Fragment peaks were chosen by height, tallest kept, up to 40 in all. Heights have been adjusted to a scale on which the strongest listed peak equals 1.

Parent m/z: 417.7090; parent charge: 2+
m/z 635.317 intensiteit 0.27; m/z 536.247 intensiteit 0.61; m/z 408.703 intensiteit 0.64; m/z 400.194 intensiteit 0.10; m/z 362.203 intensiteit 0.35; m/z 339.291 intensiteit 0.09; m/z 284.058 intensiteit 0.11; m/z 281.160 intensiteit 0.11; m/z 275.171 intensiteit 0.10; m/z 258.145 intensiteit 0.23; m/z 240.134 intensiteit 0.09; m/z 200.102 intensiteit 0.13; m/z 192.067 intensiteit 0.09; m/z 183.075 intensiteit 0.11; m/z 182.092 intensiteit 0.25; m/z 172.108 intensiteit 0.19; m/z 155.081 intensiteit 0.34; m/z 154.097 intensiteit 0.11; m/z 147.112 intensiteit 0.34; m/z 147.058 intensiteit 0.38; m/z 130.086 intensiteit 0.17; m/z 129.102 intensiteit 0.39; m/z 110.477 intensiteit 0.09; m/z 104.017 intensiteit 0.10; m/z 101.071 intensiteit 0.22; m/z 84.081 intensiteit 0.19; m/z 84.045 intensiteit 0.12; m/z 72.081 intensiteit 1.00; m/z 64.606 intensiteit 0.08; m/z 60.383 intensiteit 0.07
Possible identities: {"QAVC[+71.0371]SQK": "99%"}
Elemental formula: C33H59N11O12S; Calculated mass: 833.4065 Da; Error: -3.7 ppm; Share of listed intensity explained: 77%; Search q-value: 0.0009; Organism: Bos taurus; Measured neutral mass: 833.403 Da; Termini: one end was not made by the enzyme; Order taken from the database: Q1-A2
Fragment annotation: 72.081 [imm. V], 84.045 [imm. Q-NH3], 84.081 [imm. K-NH3], 101.071 [a1+], 129.102 [y1-H2O+], 130.086 [y1-NH3+], 147.112 [y1+], 172.108 [a2+], 182.092 [b2-H2O+], 183.075 [b2-NH3+], 200.102 [b2+], 258.145 [y2-NH3+], 275.171 [y2+], 281.160 [b3-H2O+], 362.203 [y3+], 408.703 [prec-H2O++], 536.247 [y4+], 635.317 [y5+]

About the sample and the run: Biological source: Mus musculus. Sample details: strain: NIH-3T3; material: fibroblast cells; treatment: retroviral transduction of ARHGAP36-LAP; time: 24 hours after transduction; medium: DMEM with 10% calf serum; extract: LAP tandem affinity purification (anti-GFP and S-protein beads), on-bead digest. Peptides were generated by digestion with trypsin.